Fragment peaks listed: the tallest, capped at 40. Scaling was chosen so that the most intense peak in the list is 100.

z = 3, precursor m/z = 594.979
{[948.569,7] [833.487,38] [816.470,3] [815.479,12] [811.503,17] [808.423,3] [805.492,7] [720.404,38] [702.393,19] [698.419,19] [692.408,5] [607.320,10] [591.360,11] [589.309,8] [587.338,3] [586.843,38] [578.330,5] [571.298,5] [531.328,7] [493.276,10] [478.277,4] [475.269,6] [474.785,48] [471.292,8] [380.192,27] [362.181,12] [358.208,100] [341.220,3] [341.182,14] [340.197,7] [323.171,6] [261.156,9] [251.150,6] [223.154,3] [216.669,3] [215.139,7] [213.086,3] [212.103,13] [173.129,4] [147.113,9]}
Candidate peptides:
1. APAC[Carbamidomethyl]LYPHVEVLQGTK (tentative)
Observed mass: 1781.915 Da
Annotation: y1 147.113, prec-NH3+++ 589.309, y15+++ 571.298

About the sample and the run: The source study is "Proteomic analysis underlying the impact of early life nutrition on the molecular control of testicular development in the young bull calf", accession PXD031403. The biological source of the sample is Bos taurus. The sample: material: testes parenchyma. Proteins were subjected to digestion with trypsin. Which instrument and fragmentation? Q Exactive and HCD.